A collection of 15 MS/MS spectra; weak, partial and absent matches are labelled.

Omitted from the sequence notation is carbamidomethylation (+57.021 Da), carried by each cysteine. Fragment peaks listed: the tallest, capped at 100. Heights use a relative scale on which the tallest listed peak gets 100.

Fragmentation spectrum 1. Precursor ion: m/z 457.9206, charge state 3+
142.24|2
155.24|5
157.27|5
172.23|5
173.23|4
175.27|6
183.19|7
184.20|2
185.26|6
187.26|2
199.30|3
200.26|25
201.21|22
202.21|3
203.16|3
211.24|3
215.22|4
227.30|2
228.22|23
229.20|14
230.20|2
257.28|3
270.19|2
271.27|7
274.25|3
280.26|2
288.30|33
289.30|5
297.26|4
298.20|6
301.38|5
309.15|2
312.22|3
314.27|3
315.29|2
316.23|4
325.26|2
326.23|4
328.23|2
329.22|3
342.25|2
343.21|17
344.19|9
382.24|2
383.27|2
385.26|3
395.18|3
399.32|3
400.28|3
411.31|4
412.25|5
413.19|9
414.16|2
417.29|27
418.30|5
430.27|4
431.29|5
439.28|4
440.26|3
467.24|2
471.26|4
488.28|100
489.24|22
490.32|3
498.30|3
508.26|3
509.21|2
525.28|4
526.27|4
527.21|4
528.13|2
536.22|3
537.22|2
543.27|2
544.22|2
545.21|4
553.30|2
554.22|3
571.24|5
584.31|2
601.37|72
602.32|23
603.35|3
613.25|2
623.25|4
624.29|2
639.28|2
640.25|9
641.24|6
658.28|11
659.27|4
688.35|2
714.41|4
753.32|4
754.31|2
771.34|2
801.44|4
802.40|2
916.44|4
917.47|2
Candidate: NLDLDSIIAE[+14.0157]VR
Assignment confidence: more likely than not, 75%
Other contenders: NLDLDSIIAEVR[+14.0157] [less likely, 10%]
Fragment annotation (first sequence):
ion	m/z
a2	200.26
b2	228.22
y2	274.25
b3	343.21
y3-H2O	399.32
y3	417.29
y3 M+1	418.30
y4	488.28
y4 M+1	489.24
b5	571.24
y5	601.37
y5 M+1	602.32
b6-H2O	640.25
b6	658.28
b6 M+1	659.27
y6	714.41
b7	771.34
y7	801.44
y7 M+1	802.40

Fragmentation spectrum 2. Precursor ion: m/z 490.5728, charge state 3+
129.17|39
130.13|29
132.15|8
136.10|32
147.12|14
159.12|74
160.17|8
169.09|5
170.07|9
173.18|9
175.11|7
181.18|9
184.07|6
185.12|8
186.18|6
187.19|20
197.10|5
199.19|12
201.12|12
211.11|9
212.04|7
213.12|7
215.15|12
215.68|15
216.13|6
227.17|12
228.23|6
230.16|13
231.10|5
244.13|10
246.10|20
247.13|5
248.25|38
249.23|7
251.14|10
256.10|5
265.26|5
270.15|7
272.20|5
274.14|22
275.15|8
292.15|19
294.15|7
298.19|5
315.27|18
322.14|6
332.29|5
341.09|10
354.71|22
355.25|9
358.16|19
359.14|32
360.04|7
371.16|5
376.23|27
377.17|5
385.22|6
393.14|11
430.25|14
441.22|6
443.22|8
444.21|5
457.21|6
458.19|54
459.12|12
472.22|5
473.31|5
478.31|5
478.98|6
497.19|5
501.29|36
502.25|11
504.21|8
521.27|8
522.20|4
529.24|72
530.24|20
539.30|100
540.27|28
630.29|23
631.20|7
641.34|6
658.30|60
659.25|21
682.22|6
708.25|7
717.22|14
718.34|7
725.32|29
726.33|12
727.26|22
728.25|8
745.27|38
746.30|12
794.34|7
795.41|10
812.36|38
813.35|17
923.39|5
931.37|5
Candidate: not identified

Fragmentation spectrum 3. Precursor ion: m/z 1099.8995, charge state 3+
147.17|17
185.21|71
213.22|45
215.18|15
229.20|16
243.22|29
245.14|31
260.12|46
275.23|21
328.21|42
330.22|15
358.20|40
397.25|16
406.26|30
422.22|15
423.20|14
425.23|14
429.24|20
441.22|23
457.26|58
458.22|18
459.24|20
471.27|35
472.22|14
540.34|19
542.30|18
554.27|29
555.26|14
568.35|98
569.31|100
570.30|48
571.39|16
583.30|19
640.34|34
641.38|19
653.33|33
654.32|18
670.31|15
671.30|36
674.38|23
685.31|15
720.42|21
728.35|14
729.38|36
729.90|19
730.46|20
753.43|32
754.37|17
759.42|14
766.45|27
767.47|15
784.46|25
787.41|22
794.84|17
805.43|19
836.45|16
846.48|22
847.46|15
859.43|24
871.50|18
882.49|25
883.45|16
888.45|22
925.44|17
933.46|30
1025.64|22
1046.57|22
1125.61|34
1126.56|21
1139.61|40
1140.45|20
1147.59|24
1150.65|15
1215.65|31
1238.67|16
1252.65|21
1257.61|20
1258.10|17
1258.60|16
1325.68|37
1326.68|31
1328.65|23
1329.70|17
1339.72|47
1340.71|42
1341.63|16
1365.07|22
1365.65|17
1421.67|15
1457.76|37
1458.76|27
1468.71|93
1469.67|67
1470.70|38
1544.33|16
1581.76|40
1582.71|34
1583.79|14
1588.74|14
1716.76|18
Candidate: VLDELTLSKTDLEMQIESLNE[+14.0157]ELAYMKK
Assignment confidence: more likely than not, 75%
Other contenders: VLDELTLSKTDLEMQIESLNEE[+14.0157]LAYMKK [less likely, 10%]; other [less likely, 15%]
Fragment annotation (first sequence):
ion	m/z
y1	147.17
a2	185.21
b2	213.22
y2	275.23
b3	328.21
y3	406.26
a4	429.24
b4	457.26
b4 M+1	458.22
y4	569.31
y5	640.34
b6-H2O	653.33
b6-H2O M+1	654.32
y11 2+	670.31
b6	671.30
b13 2+	729.38
y6	753.43
y6 M+1	754.37
b7-H2O	766.45
b7-H2O M+1	767.47
b7	784.46
b14 2+	794.84
y14-H2O 2+	846.48
b15 2+	859.43
b8	871.50
y7	882.49
y7 M+1	883.45
y8	1025.64
y9	1139.61
y9 M+1	1140.45
b11	1215.65
y10	1252.65
y21 2+	1257.61
b12	1328.65
y11	1339.72
y11 M+1	1340.71
b24 2+	1365.65
b13	1457.76
b13 M+1	1458.76
y12	1468.71
y12 M+1	1469.67
y13	1581.76
y13 M+1	1582.71
b14	1588.74
b15	1716.76

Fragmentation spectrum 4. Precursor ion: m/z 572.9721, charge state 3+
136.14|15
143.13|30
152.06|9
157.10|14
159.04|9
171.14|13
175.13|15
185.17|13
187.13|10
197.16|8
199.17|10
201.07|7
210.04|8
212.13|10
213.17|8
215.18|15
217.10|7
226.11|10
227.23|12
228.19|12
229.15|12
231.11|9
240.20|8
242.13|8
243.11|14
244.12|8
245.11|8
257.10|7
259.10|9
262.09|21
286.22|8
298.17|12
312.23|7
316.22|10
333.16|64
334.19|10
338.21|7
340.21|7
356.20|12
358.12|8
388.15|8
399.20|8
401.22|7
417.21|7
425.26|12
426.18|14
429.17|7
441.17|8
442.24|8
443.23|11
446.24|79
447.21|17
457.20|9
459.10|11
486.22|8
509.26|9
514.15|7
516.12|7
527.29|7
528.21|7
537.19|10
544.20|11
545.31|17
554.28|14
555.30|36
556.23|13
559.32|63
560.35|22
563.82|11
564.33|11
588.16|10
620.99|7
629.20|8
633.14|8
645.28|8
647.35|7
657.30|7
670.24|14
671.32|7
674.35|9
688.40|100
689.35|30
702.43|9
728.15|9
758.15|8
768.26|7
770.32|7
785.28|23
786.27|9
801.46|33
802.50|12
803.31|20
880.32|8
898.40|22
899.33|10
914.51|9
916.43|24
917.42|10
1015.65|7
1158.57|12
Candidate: no peptide assigned

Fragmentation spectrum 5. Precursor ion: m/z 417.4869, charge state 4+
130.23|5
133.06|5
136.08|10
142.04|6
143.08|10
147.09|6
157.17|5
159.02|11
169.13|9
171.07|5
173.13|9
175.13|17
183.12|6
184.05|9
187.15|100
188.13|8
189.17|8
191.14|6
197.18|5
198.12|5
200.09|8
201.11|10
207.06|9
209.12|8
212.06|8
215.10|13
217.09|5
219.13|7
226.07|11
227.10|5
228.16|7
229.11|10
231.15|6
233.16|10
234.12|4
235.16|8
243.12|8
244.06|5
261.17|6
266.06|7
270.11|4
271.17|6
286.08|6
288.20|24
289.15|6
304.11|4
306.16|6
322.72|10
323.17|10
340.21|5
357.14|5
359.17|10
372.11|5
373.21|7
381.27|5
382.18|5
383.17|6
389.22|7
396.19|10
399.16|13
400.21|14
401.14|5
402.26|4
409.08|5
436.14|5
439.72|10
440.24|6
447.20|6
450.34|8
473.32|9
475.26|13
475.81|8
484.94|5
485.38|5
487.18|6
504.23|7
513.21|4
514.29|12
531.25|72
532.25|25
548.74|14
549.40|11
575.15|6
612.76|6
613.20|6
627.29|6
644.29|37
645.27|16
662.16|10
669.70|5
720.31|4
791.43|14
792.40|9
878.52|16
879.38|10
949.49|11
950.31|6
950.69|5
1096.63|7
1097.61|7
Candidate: TLNNKFASFIDKVR[+14.0157]
Assignment confidence: about even, 55%
Other contenders: TLNNKFASFID[+14.0157]KVR [less likely, 25%]; other [less likely, 20%]
Fragment annotation (first sequence):
ion	m/z
y1-H2O	171.07
a2	187.15
b2	215.10
y2-H2O	270.11
y2-NH3	271.17
y2	288.20
y5 2+	322.72
y6 2+	396.19
y7 2+	439.72
y8 2+	475.26
y4-NH3	514.29
y4	531.25
y4 M+1	532.25
y9 2+	548.74
y5-NH3	627.29
y5	644.29
y5 M+1	645.27
y6	791.43
y6 M+1	792.40
y7	878.52
y7 M+1	879.38
y8	949.49
y8 M+1	950.31
y9	1096.63

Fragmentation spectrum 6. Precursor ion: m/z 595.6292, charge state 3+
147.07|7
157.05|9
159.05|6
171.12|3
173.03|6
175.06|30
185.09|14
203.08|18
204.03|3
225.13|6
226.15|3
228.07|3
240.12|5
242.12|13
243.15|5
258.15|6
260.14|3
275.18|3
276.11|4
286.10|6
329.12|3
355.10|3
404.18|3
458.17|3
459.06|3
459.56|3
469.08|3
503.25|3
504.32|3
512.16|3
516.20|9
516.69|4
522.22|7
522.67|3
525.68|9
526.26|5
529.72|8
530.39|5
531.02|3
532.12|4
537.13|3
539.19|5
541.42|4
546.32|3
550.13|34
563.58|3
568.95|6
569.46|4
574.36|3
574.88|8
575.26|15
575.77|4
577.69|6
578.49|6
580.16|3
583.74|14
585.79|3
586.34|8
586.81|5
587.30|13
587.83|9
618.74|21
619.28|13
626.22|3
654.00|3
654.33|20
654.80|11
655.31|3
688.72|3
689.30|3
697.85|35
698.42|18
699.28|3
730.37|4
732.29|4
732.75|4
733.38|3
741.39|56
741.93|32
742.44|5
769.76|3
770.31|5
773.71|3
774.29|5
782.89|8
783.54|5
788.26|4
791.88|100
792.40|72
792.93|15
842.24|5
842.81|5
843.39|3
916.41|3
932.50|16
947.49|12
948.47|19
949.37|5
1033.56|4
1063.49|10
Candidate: TTTSSASVTTTSNASGRR
Assignment confidence: almost certain, 99%
Other contenders: -
Fragment annotation:
ion	m/z
y1-H2O	157.05
y1 or a2	175.06
b2-H2O	185.09
b2	203.08
a3	276.11
y10 2+	525.68
y5	546.32
y11 2+	575.26
y12 2+	618.74
y13 2+	654.33
y14 2+	697.85
y15 2+	741.39
y16-H2O 2+	782.89
y16 2+	791.88
y9-NH3	932.50

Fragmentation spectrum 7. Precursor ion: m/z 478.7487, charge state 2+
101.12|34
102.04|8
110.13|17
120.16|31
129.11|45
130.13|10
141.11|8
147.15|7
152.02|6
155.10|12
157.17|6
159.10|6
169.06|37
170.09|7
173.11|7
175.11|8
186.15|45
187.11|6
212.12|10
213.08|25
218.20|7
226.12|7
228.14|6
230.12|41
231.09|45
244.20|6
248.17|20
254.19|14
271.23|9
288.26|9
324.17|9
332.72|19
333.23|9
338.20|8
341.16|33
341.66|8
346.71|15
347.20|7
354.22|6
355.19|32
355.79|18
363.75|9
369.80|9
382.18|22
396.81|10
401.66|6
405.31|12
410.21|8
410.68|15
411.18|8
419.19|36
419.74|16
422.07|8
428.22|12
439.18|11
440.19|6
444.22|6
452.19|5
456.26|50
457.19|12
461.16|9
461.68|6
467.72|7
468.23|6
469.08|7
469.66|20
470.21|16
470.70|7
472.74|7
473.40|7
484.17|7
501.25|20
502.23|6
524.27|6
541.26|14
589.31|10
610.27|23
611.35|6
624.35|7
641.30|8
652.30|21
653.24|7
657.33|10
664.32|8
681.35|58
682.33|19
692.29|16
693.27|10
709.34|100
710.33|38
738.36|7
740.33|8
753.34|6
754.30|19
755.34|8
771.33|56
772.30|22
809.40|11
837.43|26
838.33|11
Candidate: GQNRPGVQT
Assignment confidence: almost certain, 99%
Other contenders: -
Fragment annotation:
ion	m/z
y1	120.16
b2-NH3	169.06
b2	186.15
y2-H2O	230.12
y2-NH3	231.09
y2	248.17
y3	347.20
b7 2+	355.19
b8 2+	419.19
b4-NH3	439.18
b4	456.26
b4 M+1	457.19
p-H2O 2+	469.66
y5	501.25
y5 M+1	502.23
b6	610.27
b6 M+1	611.35
y6	657.33
b7	709.34
b7 M+1	710.33
y7-H2O	753.34
y7	771.33
y7 M+1	772.30
b8	837.43
b8 M+1	838.33

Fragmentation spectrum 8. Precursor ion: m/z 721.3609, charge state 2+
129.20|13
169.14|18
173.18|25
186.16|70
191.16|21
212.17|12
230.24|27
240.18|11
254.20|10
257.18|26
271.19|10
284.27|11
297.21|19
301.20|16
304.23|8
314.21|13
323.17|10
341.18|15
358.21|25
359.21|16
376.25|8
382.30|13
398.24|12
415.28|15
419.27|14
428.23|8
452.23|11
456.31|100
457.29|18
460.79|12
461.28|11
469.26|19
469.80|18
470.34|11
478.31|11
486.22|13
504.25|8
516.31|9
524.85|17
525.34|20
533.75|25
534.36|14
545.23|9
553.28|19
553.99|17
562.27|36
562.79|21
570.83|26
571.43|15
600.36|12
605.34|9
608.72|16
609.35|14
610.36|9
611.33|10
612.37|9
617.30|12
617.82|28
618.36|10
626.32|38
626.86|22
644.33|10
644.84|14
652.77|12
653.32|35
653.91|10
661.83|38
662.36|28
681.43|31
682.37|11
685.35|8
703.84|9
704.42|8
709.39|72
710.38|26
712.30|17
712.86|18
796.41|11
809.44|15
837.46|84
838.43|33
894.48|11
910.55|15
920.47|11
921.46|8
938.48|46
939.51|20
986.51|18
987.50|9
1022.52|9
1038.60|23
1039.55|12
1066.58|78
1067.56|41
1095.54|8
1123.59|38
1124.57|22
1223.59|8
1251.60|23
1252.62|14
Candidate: GQNRPGVQTQGQAT
Assignment confidence: almost certain, 99%
Other contenders: -
Fragment annotation:
ion	m/z
b2-NH3	169.14
b2	186.16
y2	191.16
y3-H2O	301.20
y4-H2O	358.21
y4	376.25
a4	428.23
b4	456.31
b4 M+1	457.29
y5-H2O	486.22
y5	504.25
a5	525.34
b5	553.28
b11 2+	562.27
y6	605.34
b6	610.36
b12 2+	626.32
b13 2+	661.83
b7	709.39
b7 M+1	710.38
p-H2O 2+	712.30
b8	837.46
b8 M+1	838.43
b9-H2O	920.47
b9	938.48
b9 M+1	939.51
y10	986.51
y10 M+1	987.50
b10	1066.58
b10 M+1	1067.56
b11	1123.59
a12	1223.59
b12	1251.60
b12 M+1	1252.62

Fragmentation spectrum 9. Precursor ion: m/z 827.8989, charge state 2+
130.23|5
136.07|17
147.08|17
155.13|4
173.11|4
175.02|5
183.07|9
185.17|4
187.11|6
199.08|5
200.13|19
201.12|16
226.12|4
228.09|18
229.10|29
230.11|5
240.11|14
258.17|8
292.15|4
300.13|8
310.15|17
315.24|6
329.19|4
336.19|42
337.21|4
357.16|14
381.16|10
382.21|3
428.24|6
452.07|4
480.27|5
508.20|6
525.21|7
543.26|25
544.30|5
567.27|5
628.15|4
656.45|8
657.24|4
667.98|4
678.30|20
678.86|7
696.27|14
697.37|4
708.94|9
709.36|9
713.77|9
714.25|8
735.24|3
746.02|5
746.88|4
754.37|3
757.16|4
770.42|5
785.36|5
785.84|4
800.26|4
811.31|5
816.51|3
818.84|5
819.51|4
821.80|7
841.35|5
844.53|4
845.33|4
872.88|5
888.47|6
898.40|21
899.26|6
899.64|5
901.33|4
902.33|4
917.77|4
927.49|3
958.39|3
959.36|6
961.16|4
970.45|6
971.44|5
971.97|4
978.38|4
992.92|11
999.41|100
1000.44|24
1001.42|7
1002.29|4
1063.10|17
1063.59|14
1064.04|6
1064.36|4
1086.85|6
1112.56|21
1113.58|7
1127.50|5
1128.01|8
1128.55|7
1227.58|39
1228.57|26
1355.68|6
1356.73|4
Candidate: DLAKDITSDTSGDFR[+14.0157]
Assignment confidence: about even, 60%
Other contenders: DLAKDITSDTSGD[+14.0157]FR [less likely, 15%]; other [less likely, 25%]
Fragment annotation (first sequence):
ion	m/z
b2	229.10
b3	300.13
y2	336.19
b4	428.24
y4	508.20
b5-H2O	525.21
b5	543.26
b5 M+1	544.30
b6	656.45
y6-H2O or y12 2+	678.30
y6	696.27
y6 M+1	697.37
y13 2+	713.77
y14 2+	770.42
y7	811.31
b8	844.53
y8	898.40
y8 M+1	899.26
b9	959.36
y9	999.41
y9 M+1	1000.44
y10	1112.56
y10 M+1	1113.58
y11	1227.58
y11 M+1	1228.57
y12	1355.68
y12 M+1	1356.73

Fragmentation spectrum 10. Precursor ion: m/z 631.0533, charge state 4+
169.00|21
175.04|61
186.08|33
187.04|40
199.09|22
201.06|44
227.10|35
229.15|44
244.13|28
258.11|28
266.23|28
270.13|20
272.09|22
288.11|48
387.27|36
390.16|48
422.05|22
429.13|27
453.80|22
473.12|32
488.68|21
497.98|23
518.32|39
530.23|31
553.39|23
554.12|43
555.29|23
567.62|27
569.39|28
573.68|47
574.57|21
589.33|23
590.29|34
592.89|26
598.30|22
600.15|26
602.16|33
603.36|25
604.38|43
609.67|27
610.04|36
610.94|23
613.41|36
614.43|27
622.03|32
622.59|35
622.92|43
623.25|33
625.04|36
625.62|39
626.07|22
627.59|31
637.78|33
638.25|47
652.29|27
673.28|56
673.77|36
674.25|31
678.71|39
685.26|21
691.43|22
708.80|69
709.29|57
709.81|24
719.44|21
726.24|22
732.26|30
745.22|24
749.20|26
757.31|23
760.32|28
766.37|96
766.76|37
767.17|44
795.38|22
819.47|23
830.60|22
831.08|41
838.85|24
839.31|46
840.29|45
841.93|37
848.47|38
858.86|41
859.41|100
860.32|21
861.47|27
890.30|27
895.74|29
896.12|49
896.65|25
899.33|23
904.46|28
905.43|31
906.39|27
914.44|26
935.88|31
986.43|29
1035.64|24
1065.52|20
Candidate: unidentified

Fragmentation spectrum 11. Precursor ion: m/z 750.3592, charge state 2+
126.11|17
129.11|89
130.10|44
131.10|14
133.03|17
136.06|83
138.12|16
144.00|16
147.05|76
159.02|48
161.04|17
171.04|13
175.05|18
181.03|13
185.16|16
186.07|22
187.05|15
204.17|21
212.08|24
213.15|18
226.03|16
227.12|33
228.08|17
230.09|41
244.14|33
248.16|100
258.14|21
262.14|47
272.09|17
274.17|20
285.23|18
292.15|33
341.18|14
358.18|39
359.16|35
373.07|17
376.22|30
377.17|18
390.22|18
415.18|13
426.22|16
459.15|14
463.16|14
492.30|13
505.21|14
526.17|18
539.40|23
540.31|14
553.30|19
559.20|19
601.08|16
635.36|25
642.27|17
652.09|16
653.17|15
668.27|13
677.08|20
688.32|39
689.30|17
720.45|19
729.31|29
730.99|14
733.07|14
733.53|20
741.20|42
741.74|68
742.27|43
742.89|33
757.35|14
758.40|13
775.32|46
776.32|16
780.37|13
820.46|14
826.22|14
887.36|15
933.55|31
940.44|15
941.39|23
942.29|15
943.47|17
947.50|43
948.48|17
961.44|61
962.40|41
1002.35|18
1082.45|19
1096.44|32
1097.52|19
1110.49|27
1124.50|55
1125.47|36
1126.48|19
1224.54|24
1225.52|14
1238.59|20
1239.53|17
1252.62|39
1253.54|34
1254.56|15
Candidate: SRTE[+14.0157]AESWYQTK
Assignment confidence: highly likely, 85%
Other contenders: other [less likely, 15%]
Fragment annotation:
ion	m/z
y1-H2O	129.11
immonium Y	136.06
y1	147.05
immonium W	159.02
b2-H2O	226.03
b2-NH3	227.12
b2	244.14
y2	248.16
y3	376.22
y4	539.40
b5	559.20
b6	688.32
b6 M+1	689.30
p-H2O 2+	741.74
b7-H2O	757.35
b7	775.32
b7 M+1	776.32
y7	941.39
y7 M+1	942.29
b8-H2O	943.47
b8	961.44
b8 M+1	962.40
b9	1124.50
b9 M+1	1125.47
y10-H2O	1238.59
b10	1252.62
b10 M+1	1253.54

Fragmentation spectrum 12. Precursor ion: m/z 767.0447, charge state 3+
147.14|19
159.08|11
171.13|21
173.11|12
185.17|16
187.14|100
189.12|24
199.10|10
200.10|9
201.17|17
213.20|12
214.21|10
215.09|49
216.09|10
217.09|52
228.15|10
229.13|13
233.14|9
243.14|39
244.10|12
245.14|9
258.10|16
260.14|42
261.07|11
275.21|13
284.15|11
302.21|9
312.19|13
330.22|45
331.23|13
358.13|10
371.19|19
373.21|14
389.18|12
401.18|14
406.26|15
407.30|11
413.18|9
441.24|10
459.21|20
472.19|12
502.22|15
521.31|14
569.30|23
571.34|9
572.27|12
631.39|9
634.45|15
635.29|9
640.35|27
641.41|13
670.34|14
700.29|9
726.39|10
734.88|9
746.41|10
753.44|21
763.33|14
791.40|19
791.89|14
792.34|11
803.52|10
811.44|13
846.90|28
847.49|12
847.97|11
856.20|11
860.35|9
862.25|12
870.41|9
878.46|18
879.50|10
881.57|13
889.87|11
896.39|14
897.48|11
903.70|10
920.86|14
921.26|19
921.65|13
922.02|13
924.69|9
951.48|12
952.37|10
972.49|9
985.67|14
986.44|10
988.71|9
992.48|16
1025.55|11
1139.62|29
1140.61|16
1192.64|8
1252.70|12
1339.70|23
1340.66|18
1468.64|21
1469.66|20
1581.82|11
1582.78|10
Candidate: TDLEMQIESLNEE[+14.0157]LAYMKK
Assignment confidence: highly likely, 90%
Other contenders: -
Fragment annotation:
ion	m/z
y1	147.14
a2	189.12
b2-H2O	199.10
b2	217.09
y2	275.21
a3	302.21
b3-H2O	312.19
b3	330.22
y3	406.26
b4-H2O	441.24
b4	459.21
y4	569.30
y5	640.35
y5 M+1	641.41
y11 2+	670.34
b6-H2O	700.29
y12 2+	734.88
y6	753.44
y13 2+	791.40
y7-H2O	878.46
y7	896.39
y15 2+	921.26
y16 2+	985.67
y8	1025.55
y9	1139.62
y9 M+1	1140.61
y10	1252.70
y11	1339.70
y11 M+1	1340.66
y13	1581.82
y13 M+1	1582.78

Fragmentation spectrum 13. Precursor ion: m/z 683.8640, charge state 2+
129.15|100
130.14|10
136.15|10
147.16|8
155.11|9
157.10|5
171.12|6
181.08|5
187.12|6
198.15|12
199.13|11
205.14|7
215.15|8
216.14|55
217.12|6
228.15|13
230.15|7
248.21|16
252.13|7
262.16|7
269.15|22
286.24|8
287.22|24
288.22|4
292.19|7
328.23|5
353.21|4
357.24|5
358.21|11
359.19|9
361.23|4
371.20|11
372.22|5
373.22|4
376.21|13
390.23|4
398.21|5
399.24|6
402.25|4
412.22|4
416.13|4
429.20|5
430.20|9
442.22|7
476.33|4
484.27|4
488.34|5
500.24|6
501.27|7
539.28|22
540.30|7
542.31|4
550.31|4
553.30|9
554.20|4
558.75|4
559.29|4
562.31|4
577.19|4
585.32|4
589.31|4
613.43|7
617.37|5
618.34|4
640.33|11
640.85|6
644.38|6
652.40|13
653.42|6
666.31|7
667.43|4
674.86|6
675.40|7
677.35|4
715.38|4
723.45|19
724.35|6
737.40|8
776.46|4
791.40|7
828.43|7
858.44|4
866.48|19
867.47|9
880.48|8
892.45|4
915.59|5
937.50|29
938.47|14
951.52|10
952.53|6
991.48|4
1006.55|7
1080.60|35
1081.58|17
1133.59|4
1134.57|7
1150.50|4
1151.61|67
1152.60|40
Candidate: SKAE[+14.0157]AE[+14.0157]ALYQTK
Assignment confidence: highly likely, 90%
Other contenders: -
Fragment annotation:
ion	m/z
y1-H2O	129.15
immonium Y	136.15
y1	147.16
b2-H2O	198.15
b2	216.14
y2-H2O	230.15
y2	248.21
b3-H2O	269.15
b3	287.22
y3-H2O or b7 2+	358.21
y3	376.21
a4	402.25
b4-H2O	412.22
b4	430.20
b5-NH3	484.27
b5	501.27
y4	539.28
y4 M+1	540.30
y11 2+	640.33
b6	644.38
y5	652.40
y5 M+1	653.42
b7	715.38
y6	723.45
y6 M+1	724.35
b8	828.43
y7	866.48
y7 M+1	867.47
y8	937.50
y8 M+1	938.47
b9	991.48
y9	1080.60
y9 M+1	1081.58
y10-H2O	1133.59
y10-NH3	1134.57
y10	1151.61
y10 M+1	1152.60

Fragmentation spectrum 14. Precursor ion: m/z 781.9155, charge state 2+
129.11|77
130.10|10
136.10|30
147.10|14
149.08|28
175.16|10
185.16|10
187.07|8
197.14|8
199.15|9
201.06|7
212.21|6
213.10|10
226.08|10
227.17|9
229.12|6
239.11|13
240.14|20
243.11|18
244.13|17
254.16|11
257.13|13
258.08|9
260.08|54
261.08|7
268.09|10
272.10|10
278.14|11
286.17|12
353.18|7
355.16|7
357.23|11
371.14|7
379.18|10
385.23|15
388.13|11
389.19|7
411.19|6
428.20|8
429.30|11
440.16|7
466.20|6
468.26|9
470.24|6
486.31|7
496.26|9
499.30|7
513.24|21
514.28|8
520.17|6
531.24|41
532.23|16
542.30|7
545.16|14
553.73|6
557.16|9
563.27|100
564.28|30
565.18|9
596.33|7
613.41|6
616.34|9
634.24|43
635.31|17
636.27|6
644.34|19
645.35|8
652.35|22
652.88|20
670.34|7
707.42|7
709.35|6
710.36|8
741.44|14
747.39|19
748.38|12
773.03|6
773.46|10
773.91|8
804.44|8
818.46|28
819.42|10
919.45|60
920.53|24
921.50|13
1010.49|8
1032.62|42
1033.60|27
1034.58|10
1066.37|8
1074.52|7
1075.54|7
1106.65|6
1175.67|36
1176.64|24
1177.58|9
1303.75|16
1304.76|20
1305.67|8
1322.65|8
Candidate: MQKE[+14.0157]ITALAPSTMK
Assignment confidence: highly likely, 90%
Other contenders: -
Fragment annotation:
ion	m/z
y1-H2O	129.11
y1	147.10
b2-NH3	243.11
b2	260.08
y2	278.14
b3-NH3	371.14
y3	379.18
b3	388.13
y4	466.20
b4-H2O	513.24
b4	531.24
b4 M+1	532.23
y5	563.27
y5 M+1	564.28
a5 or y6-H2O	616.34
y6	634.24
y6 M+1	635.31
b5	644.34
b5 M+1	645.35
y12 2+	652.35
y13-H2O 2+	707.42
y7	747.39
y7 M+1	748.38
p-H2O 2+	773.03
y8	818.46
y8 M+1	819.42
y9	919.45
y9 M+1	920.53
y10	1032.62
y10 M+1	1033.60
y11	1175.67
y11 M+1	1176.64
y12	1303.75

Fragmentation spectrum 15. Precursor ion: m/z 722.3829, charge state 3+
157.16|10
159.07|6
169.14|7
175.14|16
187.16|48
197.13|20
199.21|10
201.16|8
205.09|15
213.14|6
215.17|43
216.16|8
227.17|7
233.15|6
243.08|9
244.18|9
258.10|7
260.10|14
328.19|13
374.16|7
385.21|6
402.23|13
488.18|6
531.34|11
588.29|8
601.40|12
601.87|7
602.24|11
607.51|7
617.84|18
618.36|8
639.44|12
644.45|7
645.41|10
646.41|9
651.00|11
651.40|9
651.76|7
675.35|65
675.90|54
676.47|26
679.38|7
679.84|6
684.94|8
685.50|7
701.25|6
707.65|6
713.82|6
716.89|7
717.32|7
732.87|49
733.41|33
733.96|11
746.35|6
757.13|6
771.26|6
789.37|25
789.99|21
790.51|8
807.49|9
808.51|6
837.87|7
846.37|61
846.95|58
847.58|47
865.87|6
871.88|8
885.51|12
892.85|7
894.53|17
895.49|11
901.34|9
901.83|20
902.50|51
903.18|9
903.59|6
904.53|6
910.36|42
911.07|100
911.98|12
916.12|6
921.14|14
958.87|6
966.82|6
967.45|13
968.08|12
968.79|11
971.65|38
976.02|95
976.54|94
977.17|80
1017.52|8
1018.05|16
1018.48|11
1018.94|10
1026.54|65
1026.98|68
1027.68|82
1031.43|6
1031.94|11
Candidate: ITMQNLN[+0.9840]DRLASYLEKVR
Assignment confidence: highly likely, 95%
Other contenders: -
Fragment annotation:
ion	m/z
y1-H2O	157.16
y1	175.14
a2	187.16
b2-H2O	197.13
b2	215.17
b3-H2O	328.19
y3-NH3	385.21
y3	402.23
y4	531.34
b5	588.29
y10 2+	617.84
y5	644.45
y11 2+	675.35
b12 2+	679.84
b6	701.25
y12 2+	732.87
y13 2+ or y6-H2O	789.37
y6	807.49
y6 M+1	808.51
y14 2+	846.37
y7	894.53
y7 M+1	895.49
y15 2+	910.36
y16 2+	976.02
y17 2+	1026.98

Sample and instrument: The sample was taken from Homo sapiens. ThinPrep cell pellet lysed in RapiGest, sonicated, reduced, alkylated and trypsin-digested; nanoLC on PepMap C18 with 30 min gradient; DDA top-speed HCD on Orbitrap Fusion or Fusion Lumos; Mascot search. For digestion, trypsin was used. Low-resolution MS/MS; allow 0.5 m/z on fragment masses.